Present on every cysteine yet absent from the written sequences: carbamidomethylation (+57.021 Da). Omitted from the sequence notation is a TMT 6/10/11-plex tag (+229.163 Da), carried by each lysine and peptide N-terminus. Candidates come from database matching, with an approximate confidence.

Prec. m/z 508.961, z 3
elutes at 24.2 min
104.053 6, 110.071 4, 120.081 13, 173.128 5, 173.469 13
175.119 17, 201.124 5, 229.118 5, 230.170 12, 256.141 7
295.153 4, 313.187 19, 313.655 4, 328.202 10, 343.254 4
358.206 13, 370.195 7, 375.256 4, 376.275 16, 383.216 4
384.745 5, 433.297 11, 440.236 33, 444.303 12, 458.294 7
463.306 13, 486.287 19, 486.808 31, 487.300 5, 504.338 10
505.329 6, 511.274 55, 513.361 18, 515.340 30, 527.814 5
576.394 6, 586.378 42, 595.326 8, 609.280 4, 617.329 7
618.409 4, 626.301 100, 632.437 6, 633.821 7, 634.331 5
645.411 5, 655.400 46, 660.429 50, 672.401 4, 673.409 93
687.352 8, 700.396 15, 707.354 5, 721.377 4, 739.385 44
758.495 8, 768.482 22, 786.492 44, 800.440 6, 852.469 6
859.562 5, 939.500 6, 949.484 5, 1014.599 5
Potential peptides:
- TLAASLLDAGAHR (99%)
Modifications: only the fixed ones | Calculated mass: 1523.8623 Da | Cleavages seen: 10 of 12 | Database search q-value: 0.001 | Species: Chlamydomonas reinhardtii | Measured neutral mass: 1523.861 Da
Matched peaks:
104.053 6 unassigned, 110.071 4 imm H, 120.081 13 unassigned, 173.128 5 int(SL-CO), 173.469 13 unassigned
175.119 17 y1, 201.124 5 int(SL), 229.118 5 int(LD), 230.170 12 intact tag, 256.141 7 y5++
295.153 4 y2-NH3, 313.187 19 unassigned, 313.655 4 y6++, 328.202 10 unassigned, 343.254 4 unassigned
358.206 13 unassigned, 370.195 7 y7++, 375.256 4 unassigned, 376.275 16 unassigned, 383.216 4 y3
384.745 5 unassigned, 433.297 11 unassigned, 440.236 33 y4, 444.303 12 b2, 458.294 7 unassigned
463.306 13 unassigned, 486.287 19 unassigned, 486.808 31 unassigned, 487.300 5 unassigned, 504.338 10 unassigned
505.329 6 unassigned, 511.274 55 y5, 513.361 18 unassigned, 515.340 30 b3, 527.814 5 unassigned
576.394 6 unassigned, 586.378 42 b4, 595.326 8 unassigned, 609.280 4 y6-NH3, 617.329 7 unassigned
618.409 4 unassigned, 626.301 100 y6, 632.437 6 unassigned, 633.821 7 unassigned, 634.331 5 unassigned
645.411 5 a5, 655.400 46 b5-H2O, 660.429 50 unassigned, 672.401 4 unassigned, 673.409 93 b5
687.352 8 unassigned, 700.396 15 unassigned, 707.354 5 unassigned, 721.377 4 y7-H2O, 739.385 44 y7
758.495 8 a6, 768.482 22 b6-H2O, 786.492 44 b6, 800.440 6 unassigned, 852.469 6 y8
859.562 5 unassigned, 939.500 6 y9, 949.484 5 unassigned, 1014.599 5 b8

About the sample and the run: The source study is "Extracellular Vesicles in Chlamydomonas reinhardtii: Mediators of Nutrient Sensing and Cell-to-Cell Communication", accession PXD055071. The analysed material came from Chlamydomonas reinhardtii. Experimental condition: material: extracellular vesicles from culture medium. Digested with trypsin. The instrument in this experiment was Orbitrap Fusion; ions were fragmented by HCD.